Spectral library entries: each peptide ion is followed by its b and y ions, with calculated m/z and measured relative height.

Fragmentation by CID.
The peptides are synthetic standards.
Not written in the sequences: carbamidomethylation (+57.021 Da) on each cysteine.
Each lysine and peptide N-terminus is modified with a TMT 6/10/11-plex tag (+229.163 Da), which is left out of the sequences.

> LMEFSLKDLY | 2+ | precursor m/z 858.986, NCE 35
343.254[70] b1;
474.295[70] b2;
603.337[140] b3;
654.393[180] b7^2+;
711.907[1000] b8^2+;
750.406[70] b4;
767.450[110] y4;
768.449[460] b9^2+;
837.438[70] b5;
880.534[30] y5;
950.522[50] b6;
967.566[110] y6;
1114.635[130] y7;
1243.677[70] y8;
1374.718[120] y9

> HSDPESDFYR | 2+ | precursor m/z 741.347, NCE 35
367.229[50] b1;
441.711[10] b6^2+;
454.261[30] b2;
485.251[230] y3;
499.225[60] b7^2+;
569.288[1000] b3;
572.759[20] b8^2+;
600.278[10] y4;
654.291[20] b9^2+;
687.310[100] y5;
795.383[60] b5;
913.405[990] y7;
997.442[200] b7;
1028.432[10] y8;
1115.464[60] y9;
1144.511[20] b8;
1307.574[30] b9

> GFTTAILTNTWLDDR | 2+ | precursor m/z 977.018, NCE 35
287.192[40] b1;
290.146[230] y2;
405.173[70] y3;
434.260[190] b2;
518.257[50] y4;
535.308[230] b3;
636.355[370] b4;
659.344[10] y11^2+;
704.336[110] y5;
707.393[830] b5;
709.867[80] y12^2+;
805.384[140] y6;
820.477[1000] b6;
919.427[210] y7;
933.561[740] b7;
1020.474[490] y8;
1034.608[290] b8;
1133.559[730] y9;
1148.651[180] b9;
1246.643[460] y10;
1249.699[220] b10;
1317.680[330] y11;
1418.727[270] y12;
1435.778[90] b11;
1519.775[260] y13;
1548.862[70] b12;
1663.889[600] b13;
1666.844[70] y14;
1778.916[360] b14

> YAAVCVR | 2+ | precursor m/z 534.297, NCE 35
175.119[506] y1;
267.147[12] y4^2+;
274.187[133] y2;
302.665[12] y5^2+;
338.184[60] y6^2+;
393.234[639] b1;
434.218[229] y3;
464.271[855] b2;
604.324[494] y5;
634.376[1000] b4;
675.361[952] y6;
794.407[843] b5;
893.475[639] b6

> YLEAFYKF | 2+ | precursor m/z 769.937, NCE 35
393.234[260] b1;
506.318[210] b2;
523.344[140] y2;
635.360[430] b3;
686.407[320] y3;
687.397[1000] b7^2+;
706.397[230] b4;
833.476[210] y4;
853.466[190] b5;
904.513[390] y5;
1016.529[140] b6;
1033.556[310] y6;
1146.640[290] y7